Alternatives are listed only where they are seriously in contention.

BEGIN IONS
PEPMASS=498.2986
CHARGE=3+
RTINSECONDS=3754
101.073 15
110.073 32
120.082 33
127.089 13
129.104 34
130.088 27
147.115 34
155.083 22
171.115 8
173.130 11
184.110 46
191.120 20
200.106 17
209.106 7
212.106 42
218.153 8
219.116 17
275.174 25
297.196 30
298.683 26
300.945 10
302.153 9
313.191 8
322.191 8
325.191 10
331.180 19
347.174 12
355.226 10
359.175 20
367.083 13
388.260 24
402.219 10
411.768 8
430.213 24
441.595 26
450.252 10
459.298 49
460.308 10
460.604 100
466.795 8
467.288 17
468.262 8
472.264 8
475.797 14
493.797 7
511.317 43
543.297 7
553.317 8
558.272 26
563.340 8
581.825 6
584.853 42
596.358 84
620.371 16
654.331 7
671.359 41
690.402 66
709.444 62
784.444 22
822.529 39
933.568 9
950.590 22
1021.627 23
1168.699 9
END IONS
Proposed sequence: IGT(-h2o)AFAQILHALGAK (confidence 90%)
Mods: dehydration on T3
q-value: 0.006
Precursor neutral mass: 1491.874 Da
Residues the ladder does not order: none
Ion assignments: 460.60 y14+++, 596.36 y6, 690.40 y14++, 709.44 y7, 459.30 y5, 511.32 y10++, 584.85 y11++, 212.11 int. GT(-h2o)A, 671.36 b7, 822.53 y8, 129.10 y1-H2O, 147.12 y1, 120.08 immonium F, 110.07 immonium H, 297.20 a4, 130.09 y1-NH3, 441.60 y13+++, 298.68 y6++, 275.17 y3, 388.26 y4, 1021.63 y10, 784.44 b8, 950.59 y9, 155.08 int. T(-h2o)A, 191.12 int. AF-CO, 359.18 int. GT(-h2o)AF, 467.29 y9-NH3++, 219.12 int. AF, 200.11 int. AQ, 620.37 y12++, 101.07 immonium Q, 475.80 y9++, 127.09 int. T(-h2o)A-CO, 347.17 int. FAQ, 355.23 y7++, 325.19 b4, 302.15 int. T(-h2o)AF, 933.57 y9-NH3, 1168.70 y11, 472.26 b5, 313.19 int. AQI, 322.19 int. LHA, 553.32 b11++, 218.15 y2, 411.77 y8++, 171.12 b2, 209.11 int. HA, 654.33 b7-NH3, 543.30 b6

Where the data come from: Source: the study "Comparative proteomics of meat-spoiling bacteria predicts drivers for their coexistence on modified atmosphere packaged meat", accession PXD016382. Experimental condition: material: bacterial cells; medium: meat simulation medium; time: exponential growth phase. Digestion was done with trypsin. Fragmentation was carried out by HCD, with Q Exactive HF-X as the instrument.